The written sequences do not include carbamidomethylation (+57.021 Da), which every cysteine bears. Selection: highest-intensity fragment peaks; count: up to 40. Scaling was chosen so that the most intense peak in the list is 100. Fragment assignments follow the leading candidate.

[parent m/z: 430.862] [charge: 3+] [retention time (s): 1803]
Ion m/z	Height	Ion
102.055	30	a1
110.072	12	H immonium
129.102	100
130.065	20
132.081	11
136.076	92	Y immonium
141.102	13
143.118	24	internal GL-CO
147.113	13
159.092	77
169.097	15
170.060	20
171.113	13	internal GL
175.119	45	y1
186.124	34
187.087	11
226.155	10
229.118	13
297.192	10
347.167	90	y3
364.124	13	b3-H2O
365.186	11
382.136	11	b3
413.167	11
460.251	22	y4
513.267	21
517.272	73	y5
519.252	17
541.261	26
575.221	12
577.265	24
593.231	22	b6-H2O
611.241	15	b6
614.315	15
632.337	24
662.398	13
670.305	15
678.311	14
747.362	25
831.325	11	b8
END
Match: EDHAGTYGLGDR
ID confidence: almost certain, 99%
PTMs: none; Theoretical neutral mass: 1289.5636 Da; Explained intensity: 45%; Protein match: Microtubule-associated protein tau (MAPT, P10636); Species: Homo sapiens; Measured neutral mass: 1289.564 Da; Residues whose order the peaks leave open: E1-H3, A4-T6, G10-D11

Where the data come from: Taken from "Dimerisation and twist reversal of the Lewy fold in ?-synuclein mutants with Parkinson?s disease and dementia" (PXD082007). Sample organism: Homo sapiens. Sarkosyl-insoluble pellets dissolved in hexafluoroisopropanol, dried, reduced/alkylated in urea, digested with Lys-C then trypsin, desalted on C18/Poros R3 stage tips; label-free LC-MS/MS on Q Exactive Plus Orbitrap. Sample conditions: material: brain; extract: sarkosyl-insoluble fraction; clinical group: Parkinson's disease; method: label-free LC-MS/MS, Q Exactive Plus. Protein cleavage by trypsin. The fragments were produced by HCD.